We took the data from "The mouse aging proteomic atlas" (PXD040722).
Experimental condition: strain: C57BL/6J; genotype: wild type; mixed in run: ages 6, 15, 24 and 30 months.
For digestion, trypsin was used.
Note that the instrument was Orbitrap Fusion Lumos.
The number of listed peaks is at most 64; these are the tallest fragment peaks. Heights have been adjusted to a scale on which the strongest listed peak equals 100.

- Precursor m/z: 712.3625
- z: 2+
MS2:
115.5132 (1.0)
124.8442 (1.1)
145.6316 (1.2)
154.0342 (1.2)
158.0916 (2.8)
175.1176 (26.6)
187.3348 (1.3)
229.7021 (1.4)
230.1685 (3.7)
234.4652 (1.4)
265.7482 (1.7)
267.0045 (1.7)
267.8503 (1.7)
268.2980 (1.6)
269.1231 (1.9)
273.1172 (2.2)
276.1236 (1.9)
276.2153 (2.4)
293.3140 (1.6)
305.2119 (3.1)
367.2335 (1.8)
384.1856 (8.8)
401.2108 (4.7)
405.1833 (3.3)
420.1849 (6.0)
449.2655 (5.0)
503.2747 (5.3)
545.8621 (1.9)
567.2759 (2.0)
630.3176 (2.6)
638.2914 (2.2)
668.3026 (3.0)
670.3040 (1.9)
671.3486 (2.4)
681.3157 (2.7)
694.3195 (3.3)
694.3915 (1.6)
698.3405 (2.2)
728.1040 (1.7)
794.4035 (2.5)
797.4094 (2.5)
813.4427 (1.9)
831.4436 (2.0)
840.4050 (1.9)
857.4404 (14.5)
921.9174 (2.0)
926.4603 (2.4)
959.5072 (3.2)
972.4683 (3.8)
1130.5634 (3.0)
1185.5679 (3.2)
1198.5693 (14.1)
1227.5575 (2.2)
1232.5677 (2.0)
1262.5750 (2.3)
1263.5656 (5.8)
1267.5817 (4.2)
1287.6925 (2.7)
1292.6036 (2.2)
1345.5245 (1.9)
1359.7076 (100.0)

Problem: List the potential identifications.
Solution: (+304.21)-M(+15.99)DNITQPER
Confidence: 99%

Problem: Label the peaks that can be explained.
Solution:
y1-NH3	158.0916
y1	175.1176
whole tag	305.2119
y3-NH3	384.1856
y3	401.2108
b2-CH4SO	503.2747
b2	567.2759
y5	630.3176
b3	681.3157
b4	794.4035
b5-CH4SO	831.4436
y7	857.4404
b6-CH4SO	959.5072
y8	972.4683
b8-NH3	1232.5677

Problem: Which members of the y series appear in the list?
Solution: y1, y3, y5, y7 and y8.

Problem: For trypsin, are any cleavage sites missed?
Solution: Zero.